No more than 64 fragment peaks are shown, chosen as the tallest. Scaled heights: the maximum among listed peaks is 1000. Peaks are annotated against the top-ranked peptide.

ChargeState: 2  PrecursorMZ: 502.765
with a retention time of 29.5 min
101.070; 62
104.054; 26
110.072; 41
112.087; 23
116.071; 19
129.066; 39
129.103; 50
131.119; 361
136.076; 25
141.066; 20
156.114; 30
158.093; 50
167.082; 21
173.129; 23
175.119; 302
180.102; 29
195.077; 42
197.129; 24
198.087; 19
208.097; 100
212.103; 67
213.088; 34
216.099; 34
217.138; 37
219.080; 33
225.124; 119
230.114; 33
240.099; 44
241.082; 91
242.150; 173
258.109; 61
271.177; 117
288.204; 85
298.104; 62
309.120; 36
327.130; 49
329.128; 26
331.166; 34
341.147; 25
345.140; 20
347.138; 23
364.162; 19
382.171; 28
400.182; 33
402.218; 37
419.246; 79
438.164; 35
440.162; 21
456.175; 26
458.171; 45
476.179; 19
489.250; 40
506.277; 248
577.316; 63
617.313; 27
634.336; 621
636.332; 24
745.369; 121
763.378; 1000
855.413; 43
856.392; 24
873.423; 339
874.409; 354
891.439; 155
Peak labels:
y7 763.378
y6 634.336
y8-NH3 874.409
y8-H2O 873.423
y1 175.119
y4 506.277
b2 242.150
y8 891.439
y7-H2O 745.369
b2-NH3 225.124
y2-NH3 271.177
y2 288.204
y3 419.246
y5 577.316
Imm-Q 101.070
internal QE 258.109
y1-NH3 158.093
internal QE-H2O 240.099
y4-NH3 489.250
internal GA 129.066
y3-NH3 402.218
internal GAS 216.099
internal SM 219.080
internal QE-CO 230.114
y6-NH3 617.313
Imm-M 104.054
internal GASM 347.138
Imm-R-NH3 112.087
internal EGAS 345.140
internal GAS-H2O 198.087
Top candidate: IQEGASMIR - confident
Chemical formula: C41H73N13O14S
Share of listed intensity explained: 74%
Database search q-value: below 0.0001
Protein match: Pyridoxal 5'-phosphate synthase subunit PdxS (pdxS, A0A0B7GZH6)
Location: 133-141
Precursor neutral mass: 1003.515 Da
Residues the ladder does not order: none

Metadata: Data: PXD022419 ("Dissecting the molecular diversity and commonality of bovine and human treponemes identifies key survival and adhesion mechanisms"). The sample: material: cell pellet. Digestion of the proteins employed trypsin. Source instrument: Q Exactive.